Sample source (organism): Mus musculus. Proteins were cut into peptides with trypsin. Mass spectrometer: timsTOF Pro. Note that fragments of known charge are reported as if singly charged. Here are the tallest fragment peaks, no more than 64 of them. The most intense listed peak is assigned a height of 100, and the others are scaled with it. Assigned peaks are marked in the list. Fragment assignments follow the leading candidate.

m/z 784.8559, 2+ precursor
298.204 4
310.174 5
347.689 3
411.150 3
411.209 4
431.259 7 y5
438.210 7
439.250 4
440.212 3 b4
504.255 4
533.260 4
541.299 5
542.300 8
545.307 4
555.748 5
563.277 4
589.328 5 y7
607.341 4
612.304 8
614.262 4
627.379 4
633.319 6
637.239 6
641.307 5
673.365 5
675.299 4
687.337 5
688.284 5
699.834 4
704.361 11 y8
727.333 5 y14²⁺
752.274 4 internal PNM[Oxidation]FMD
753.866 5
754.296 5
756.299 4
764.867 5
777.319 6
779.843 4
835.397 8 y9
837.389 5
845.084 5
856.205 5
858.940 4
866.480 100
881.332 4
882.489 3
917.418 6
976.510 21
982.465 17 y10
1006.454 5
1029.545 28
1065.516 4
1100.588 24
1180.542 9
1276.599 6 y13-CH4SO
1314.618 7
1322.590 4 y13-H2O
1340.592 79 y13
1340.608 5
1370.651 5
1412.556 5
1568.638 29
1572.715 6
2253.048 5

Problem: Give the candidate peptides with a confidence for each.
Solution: DIPNM[Oxidation]FMDSAGGLGK
How sure: confident, 99%

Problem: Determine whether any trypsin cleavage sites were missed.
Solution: Count: 0.

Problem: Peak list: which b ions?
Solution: b4.

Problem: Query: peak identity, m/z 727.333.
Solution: The peak at m/z 727.333 is y14²⁺: the last 14 residues (IPNMFMDSAGGLGK), charge 2+.